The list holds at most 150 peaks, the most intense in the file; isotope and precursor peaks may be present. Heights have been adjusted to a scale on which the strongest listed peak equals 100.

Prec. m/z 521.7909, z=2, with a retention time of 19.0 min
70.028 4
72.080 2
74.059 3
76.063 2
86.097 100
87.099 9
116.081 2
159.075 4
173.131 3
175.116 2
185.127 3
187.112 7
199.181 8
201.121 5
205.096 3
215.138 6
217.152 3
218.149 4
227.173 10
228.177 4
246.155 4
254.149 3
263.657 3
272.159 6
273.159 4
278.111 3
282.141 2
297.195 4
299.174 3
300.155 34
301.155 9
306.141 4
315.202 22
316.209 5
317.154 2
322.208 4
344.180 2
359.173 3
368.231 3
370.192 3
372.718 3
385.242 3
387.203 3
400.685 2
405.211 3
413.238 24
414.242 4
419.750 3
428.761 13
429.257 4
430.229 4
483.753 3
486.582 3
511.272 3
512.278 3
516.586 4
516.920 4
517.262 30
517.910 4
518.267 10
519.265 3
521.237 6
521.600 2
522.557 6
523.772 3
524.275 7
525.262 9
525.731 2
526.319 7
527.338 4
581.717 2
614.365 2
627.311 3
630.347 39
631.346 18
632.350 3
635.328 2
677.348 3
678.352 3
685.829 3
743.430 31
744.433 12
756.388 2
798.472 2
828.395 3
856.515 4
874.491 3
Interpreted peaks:
218.149 y(2) +AK
315.202 y(3) +P
430.229 y(4) +D
517.262 y(5) +S
630.347 y(6) +L
743.430 y(7) +L
856.515 y(8) +I
428.761 y(8)²⁺
300.155 b(3) +ADI
413.238 b(4) +L
526.319 b(5) +L
201.121 y(2)-NH3
419.750 y(8)-H2O²⁺
282.141 b(3)-H2O
159.075 a(2)
272.159 a(3)
385.242 a(4)
199.181 int. IL-CO
227.173 int. IL
86.097 imm(L/I)
87.099 imm(L/I) 13C
301.155 b(3) 13C
316.209 y(3) 13C
414.242 b(4) 13C
518.267 y(5) 13C
519.265 y(5) 13C2
631.346 y(6) 13C
632.350 y(6) 13C2
744.433 y(7) 13C
Likeliest peptide: ADILLSDPAK
Assignment confidence: near certain
Could also be: n/a
Mass error: -3.2 ppm
Explained intensity: 68%
Bonds covered: 7 of 9
Protein: Competence protein ComEA helix-hairpin-helix repeat protein (MEALZ_0383, G4SXM8)
Precursor neutral mass: 1041.567 Da
Stretches of unproven order: A1-D2, A9-K10

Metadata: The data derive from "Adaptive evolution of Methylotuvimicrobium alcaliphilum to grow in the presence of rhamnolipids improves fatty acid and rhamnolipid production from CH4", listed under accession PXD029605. This one is from Methylotuvimicrobium alcaliphilum 20Z. Recorded for this sample: material: cells; medium: Pi medium with methane. Proteins were subjected to digestion with trypsin. The experiment used 6550 iFunnel Q-TOF LC/MS as its mass spectrometer.